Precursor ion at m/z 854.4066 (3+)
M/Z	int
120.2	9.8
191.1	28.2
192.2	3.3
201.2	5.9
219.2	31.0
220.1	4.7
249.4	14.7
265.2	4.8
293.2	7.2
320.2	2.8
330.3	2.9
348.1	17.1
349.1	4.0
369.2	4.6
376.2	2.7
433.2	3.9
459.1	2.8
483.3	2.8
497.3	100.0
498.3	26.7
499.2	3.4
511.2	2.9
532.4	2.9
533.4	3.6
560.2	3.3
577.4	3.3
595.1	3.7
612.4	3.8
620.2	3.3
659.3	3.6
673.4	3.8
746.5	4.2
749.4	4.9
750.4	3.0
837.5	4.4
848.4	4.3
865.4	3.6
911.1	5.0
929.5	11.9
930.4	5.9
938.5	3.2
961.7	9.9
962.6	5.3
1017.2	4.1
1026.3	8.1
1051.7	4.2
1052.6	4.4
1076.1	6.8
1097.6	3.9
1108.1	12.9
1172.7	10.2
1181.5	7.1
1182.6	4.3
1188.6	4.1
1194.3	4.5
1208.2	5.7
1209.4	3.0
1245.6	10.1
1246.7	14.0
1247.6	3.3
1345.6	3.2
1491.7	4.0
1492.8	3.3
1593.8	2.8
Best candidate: FAEYETDLTFVGC[Carbamidomethyl]VGM[Oxidation]LDPPRK, probability 99%
Modified residues: carbamidomethylation on C13 and oxidation on M16 | Source protein: Calcium-transporting ATPase (atp2a1, Q642Z0) | Location: 584-605 | Taxon: Danio rerio | Precursor neutral mass: 2560.198 Da | Order not fixed by the main ion series: F1-A2, D7-T9, F10-V11, C13-V14, G15-L17, P19-K22
Ions assigned:
497.3 y(4)
249.4 y(4)^2+
612.4 y(5)
929.5 y(8)
1188.6 y(10)
1245.6 y(11)
1491.7 y(13)
746.5 y(13)^2+
911.1 y(16)^2+
961.7 y(17)^2+
1026.3 y(18)^2+
219.2 b(2)
348.1 b(3)
511.2 b(4)
191.1 a(2)
320.2 a(3)
483.3 a(4)
120.2 imm. F
498.3 y(4) iso1
930.4 y(8) iso1
1492.8 y(13) iso1

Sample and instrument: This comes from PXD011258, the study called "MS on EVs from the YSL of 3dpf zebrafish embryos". Sample species: Danio rerio. The sample: material: extracellular vesicles. The sample was digested using trypsin. The instrument in this experiment was LTQ Orbitrap; ions were fragmented by HCD. Fragment tolerance: 0.5 m/z.